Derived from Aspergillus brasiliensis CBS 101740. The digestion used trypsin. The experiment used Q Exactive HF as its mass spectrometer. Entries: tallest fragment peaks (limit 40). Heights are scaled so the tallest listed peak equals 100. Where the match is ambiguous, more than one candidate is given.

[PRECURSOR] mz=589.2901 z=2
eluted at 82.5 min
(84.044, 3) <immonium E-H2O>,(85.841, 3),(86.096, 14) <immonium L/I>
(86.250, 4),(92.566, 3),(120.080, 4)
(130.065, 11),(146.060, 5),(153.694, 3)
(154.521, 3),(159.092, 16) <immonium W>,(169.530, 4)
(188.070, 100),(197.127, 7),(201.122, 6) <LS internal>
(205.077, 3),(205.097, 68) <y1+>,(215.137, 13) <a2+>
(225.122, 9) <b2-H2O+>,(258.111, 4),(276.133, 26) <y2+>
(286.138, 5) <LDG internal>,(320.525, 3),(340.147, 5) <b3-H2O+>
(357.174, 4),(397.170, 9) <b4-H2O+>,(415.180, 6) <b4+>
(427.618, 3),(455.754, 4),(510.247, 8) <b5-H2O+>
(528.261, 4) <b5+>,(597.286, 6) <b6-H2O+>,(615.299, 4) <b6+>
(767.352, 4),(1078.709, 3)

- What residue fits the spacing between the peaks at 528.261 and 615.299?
  The gap amounts to 87.038; the matching residue is serine (S) at residue mass 87.032.

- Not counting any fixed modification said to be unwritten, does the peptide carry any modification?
  No, none.

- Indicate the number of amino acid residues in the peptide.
  Length: 11 residues.

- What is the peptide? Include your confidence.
  ELDGLSSTVAW (0.99)

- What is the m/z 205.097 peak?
  m/z 205.097 is due to y1+, that is, the last residue (W), charge 1+.

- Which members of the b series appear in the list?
  b4, b5 and b6.